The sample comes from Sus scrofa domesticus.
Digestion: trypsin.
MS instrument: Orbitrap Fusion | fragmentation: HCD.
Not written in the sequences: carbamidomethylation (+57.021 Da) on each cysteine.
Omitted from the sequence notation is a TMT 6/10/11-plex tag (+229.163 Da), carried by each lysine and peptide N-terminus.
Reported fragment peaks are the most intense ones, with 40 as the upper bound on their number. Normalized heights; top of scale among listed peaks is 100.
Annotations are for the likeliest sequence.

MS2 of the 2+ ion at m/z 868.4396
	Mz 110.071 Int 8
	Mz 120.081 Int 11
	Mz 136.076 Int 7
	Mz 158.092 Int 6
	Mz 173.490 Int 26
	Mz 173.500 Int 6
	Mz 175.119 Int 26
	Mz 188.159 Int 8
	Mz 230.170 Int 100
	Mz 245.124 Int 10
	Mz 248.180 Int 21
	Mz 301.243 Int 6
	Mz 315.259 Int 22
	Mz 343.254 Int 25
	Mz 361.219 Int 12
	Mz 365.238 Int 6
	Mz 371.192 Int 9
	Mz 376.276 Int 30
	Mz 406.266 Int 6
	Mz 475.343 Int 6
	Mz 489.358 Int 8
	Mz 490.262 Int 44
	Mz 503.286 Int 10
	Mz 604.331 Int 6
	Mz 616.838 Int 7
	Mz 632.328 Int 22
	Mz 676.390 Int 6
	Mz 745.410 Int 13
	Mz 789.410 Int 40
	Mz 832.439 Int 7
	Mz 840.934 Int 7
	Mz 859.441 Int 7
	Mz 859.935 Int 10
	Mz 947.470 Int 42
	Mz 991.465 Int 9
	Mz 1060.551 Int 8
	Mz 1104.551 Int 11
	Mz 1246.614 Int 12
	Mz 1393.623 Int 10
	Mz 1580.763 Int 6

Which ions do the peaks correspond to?
175.119: y1
361.219: y3
490.262: y4
789.410: y7
991.465: y9
1104.551: y10
1393.623: y12
343.254: b1
503.286: b2
632.328: b3
745.410: b4
832.439: b5
947.470: b6
1060.551: b7
1246.614: b9
158.092: y1-NH3
245.124: y2-NH3
315.259: a1
604.331: a3
859.441: precursor-H2O++
230.170: cleaved tag
859.935: precursor-H2O++ iso1

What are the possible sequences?
  ICELSDLADEVSR 0.99

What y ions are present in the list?
y1, y3, y4, y7, y9, y10 and y12.